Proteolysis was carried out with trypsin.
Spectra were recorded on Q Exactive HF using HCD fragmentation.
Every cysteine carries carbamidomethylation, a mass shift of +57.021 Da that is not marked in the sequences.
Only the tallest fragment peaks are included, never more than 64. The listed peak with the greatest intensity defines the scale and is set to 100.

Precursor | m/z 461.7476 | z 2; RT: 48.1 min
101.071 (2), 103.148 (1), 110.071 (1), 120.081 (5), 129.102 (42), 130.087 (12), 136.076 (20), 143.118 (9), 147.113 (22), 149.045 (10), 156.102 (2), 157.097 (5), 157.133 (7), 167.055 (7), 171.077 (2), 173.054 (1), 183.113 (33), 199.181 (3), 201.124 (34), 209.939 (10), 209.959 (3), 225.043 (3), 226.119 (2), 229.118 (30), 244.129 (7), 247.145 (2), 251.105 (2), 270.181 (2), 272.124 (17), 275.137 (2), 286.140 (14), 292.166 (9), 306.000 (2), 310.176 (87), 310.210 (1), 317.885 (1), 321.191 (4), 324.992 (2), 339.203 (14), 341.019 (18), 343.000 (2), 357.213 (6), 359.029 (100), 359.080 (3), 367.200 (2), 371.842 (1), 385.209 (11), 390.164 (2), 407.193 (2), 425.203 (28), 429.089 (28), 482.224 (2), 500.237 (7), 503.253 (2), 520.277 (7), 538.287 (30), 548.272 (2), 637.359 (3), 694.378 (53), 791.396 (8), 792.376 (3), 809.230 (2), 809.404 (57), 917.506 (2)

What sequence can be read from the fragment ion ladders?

The neutral mass is 921.481 Da for the 2+ precursor at m/z 461.7476.

y series (read from the C-terminus; start 19.018, water plus a proton):
y1 147.113: +128.095 = K
y2 310.176: +163.063 = Y
y3 425.203: +115.027 = D
y4 538.287: +113.084 = L/I
y5 637.359: +99.072 = V
y6 694.378: +57.019 = G
y7 809.404: +115.026 = D
Intact peptide (MH+) less the final y ion: 113.08 = L/I

b series, read from the N-terminus, beginning at a proton (1.007):
b2 229.118: +228.111 = a gap that may be D + L/I, or E + V, or M + P (this step gives no order)
b3 286.140: +57.022 = G
b4 385.209: +99.069 = V

LDGVLDYK matches; calculated mass 921.481 Da. Note that the steps do not separate L from I.

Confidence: high
Ions assigned: {"y(2)": 310.18, "y(7)": 809.40, "y(6)": 694.38, "y(1)-H2O": 129.10, "a(2)": 201.12, "y(4)": 538.29, "b(2)": 229.12, "y(3)": 425.20, "y(1)": 147.11, "Imm-Y": 136.08, "internal DGV": 272.12, "b(3)": 286.14, "y(1)-NH3": 130.09, "b(4)": 385.21, "y(2)-H2O": 292.17, "y(7)-H2O": 791.40, "y(4)-H2O": 520.28, "a(4)": 357.21, "internal GV": 157.10, "y(7)-NH3": 792.38, "y(5)": 637.36, "y(3)-H2O": 407.19, "internal GVL": 270.18, "b(4)-H2O": 367.20}